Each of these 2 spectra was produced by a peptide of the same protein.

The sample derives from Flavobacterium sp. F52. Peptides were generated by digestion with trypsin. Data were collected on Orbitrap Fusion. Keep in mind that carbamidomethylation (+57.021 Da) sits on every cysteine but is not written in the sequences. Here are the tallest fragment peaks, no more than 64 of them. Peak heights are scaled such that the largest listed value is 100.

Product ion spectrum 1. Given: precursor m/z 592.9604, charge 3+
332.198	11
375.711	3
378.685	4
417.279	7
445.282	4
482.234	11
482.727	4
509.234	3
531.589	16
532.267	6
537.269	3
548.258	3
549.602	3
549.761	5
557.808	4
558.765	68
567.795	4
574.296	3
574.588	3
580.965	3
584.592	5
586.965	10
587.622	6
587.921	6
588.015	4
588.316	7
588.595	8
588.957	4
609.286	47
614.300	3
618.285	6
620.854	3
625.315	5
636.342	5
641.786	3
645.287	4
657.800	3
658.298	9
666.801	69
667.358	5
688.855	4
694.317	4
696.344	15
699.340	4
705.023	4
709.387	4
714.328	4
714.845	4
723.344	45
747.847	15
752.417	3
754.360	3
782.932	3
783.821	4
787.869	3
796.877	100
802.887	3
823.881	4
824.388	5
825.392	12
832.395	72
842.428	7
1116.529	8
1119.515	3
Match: IAFLDTPGHEAFTAMR - 99%
Fragment matches:
ion	m/z
b3	332.198
b4	445.282
y14^3	531.589
b10-H2O^2	532.267
y10-H2O^2	549.761
y10^2	558.765
parent-H2O^3	586.965
y11^2	609.286
y5	625.315
y12-H2O^2	657.800
y12-NH3^2	658.298
y12^2	666.801
y6	696.344
y13-H2O^2	714.328
y13-NH3^2	714.845
y13^2	723.344
y14-H2O^2	787.869
y14^2	796.877
y15-NH3^2	823.881
y15-NH3^2 M+1	824.388
y7	825.392
y15^2	832.395
y10	1116.529

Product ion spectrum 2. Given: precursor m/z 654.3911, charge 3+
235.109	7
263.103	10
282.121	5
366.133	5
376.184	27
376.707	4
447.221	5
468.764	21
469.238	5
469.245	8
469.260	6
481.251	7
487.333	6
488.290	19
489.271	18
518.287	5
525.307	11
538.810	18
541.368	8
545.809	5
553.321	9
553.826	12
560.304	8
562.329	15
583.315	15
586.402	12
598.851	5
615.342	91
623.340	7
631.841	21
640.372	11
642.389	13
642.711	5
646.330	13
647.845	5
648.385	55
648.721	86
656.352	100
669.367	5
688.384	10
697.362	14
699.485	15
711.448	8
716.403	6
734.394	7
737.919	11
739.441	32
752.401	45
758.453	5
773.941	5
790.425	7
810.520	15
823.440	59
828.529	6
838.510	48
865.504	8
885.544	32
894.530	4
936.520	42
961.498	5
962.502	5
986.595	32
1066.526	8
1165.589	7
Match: VIRDGVVVHTGELVALKR - 99%
Fragment matches:
ion	m/z
y4	487.333
b9^2	488.290
b10^2	538.810
y10-H2O^2	553.321
y10-H2O^2 M+1	553.826
y10^2	562.329
y5	586.402
b12^2	631.841
b6	640.372
parent-H2O^3	648.385
parent-NH3^3	648.721
b13^2	688.384
y6	699.485
a7	711.448
b14^2	737.919
b7	739.441
y7-H2O	810.520
y7	828.529
b8	838.510
y8	885.544
y9	986.595

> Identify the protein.
Translation initiation factor IF-2 (infB, A0A444VUC0, Flavobacterium anhuiense).

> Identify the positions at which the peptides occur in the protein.
IAFLDTPGHEAFTAMR (508-523), VIRDGVVVHTGELVALKR (898-915).

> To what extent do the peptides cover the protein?
34 of 958 residues, which is 4%.